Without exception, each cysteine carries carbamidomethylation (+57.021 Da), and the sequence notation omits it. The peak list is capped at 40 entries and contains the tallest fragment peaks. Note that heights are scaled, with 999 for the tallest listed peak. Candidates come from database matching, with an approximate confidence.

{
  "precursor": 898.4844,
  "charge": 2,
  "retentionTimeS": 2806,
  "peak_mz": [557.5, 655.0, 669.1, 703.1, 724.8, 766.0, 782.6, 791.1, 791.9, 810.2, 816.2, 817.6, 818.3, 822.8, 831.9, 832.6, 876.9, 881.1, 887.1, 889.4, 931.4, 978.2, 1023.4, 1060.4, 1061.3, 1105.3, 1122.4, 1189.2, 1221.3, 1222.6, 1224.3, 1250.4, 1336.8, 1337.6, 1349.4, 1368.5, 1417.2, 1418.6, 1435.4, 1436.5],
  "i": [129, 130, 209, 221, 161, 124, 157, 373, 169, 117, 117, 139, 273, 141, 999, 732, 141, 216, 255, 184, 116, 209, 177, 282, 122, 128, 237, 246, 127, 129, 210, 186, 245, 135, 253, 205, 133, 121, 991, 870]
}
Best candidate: TIVNFKDIEEFVKVD
Confidence: 99%
Alternatives: none
Error: +7.7 ppm
Matched intensity: 50%
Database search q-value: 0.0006
Organism: Trichococcus patagoniensis
Peak identities: y8 = 978.2; y10 = 1221.3; y11 = 1368.5; y13^2+ = 791.1; b6 = 703.1; b7 = 818.3; b8 = 931.4; b9 = 1060.4; b12 = 1435.4; b14^2+ = 831.9; b12-NH3 = 1418.6; precursor-H2O^2+ = 889.4; b9 isotope = 1061.3; b12 isotope = 1436.5

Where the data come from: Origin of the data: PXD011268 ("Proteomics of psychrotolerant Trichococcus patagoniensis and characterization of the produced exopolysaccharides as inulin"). Taxonomy: Trichococcus patagoniensis. Experimental condition: strain: DSM 18806T; material: cells; treatment: growth at 0 °C; extract: French press lysate, in-gel tryptic digest; fraction: gel slice d. Enzyme used for proteolysis: trypsin. Fragmentation was carried out by CID, with LTQ Orbitrap as the instrument. MS2 resolution: low (0.5 m/z tolerance).